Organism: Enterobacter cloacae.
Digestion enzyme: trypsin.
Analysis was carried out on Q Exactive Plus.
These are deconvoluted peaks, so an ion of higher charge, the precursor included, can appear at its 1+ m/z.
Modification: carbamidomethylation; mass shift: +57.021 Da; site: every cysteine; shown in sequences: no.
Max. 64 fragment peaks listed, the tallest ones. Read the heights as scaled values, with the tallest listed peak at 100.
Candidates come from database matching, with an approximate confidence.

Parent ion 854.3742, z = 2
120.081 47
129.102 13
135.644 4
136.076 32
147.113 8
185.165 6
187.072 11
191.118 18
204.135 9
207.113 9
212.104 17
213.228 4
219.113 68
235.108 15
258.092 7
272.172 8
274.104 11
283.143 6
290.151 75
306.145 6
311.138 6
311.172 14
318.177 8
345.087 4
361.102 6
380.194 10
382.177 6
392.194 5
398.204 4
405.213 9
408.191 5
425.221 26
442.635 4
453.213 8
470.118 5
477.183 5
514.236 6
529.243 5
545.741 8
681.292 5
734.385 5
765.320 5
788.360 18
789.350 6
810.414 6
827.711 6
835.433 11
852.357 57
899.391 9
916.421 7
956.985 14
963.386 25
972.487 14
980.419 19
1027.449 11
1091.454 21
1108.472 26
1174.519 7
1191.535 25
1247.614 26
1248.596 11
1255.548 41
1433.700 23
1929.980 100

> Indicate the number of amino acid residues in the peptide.
A total of 15 residues.

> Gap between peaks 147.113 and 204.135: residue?
The match is glycine (G): gap 57.022, residue mass 57.021.

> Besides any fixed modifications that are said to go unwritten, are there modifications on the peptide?
Yes: oxidation on M10.

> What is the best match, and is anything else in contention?
FAAYFQQGNM(ox)ESNGK
Conf.: 0.99

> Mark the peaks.
imm. F: 120.081
y_1-H2O: 129.102
imm. Y: 136.076
y_1: 147.113
a_2: 191.118
y_2: 204.135
int(AY-CO): 207.113
b_2: 219.113
int(AY): 235.108
int(YF-CO): 283.143
b_3: 290.151
int(AAY): 306.145
int(YF): 311.138
y_3: 318.177
int(AYF): 382.177
y_4: 405.213
a_4: 425.221
b_4: 453.213
y_10-H2O^2+: 545.741
y_6: 681.292
y_8-CH4SO: 788.360
y_8: 852.357
y_9-CH4SO: 916.421
y_9-NH3: 963.386
y_9: 980.419
b_9: 1027.449
y_10-NH3: 1091.454
y_10: 1108.472
b_10: 1174.519
y_11: 1255.548

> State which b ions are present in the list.
b2, b3, b4, b9 and b10.

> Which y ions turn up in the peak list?
y1, y2, y3, y4, y6, y8, y9, y10 and y11.